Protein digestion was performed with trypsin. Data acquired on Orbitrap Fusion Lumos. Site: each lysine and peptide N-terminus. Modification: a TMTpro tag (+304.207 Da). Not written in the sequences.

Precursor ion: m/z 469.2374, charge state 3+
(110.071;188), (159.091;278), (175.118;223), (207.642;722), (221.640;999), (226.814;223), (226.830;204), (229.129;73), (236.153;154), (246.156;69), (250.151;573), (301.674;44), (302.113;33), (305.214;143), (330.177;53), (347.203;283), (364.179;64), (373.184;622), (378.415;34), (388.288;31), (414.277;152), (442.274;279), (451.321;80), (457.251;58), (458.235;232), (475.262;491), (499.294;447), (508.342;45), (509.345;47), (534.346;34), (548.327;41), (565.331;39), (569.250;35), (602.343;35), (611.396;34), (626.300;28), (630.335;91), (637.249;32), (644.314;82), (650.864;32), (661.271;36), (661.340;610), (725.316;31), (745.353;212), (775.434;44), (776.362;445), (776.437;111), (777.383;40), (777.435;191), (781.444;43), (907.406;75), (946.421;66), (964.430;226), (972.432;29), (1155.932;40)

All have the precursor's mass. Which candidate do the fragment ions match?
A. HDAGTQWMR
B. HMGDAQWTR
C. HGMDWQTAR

Answer: C
For the b and y ions, the match counts are 4 for A, 9 for B and 14 for C.

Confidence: very high
Assignments: 175.118 [y1], 246.156 [y2], 347.203 [y3], 475.262 [y4], 661.340 [y5], 776.362 [y6], 907.406 [y7], 964.430 [y8], 442.274 [b1], 221.640 [b1^2], 499.294 [b2], 250.151 [b2^2], 630.335 [b3], 373.184 [b4^2], 229.129 [y2-NH3], 330.177 [y3-NH3], 457.251 [y4-H2O], 458.235 [y4-NH3], 644.314 [y5-NH3], 946.421 [y8-H2O], 364.179 [b4-H2O^2], 414.277 [a1], 602.343 [a3], 302.113 [internal DW], 110.071 [immonium H], 159.091 [immonium W], 305.214 [whole tag]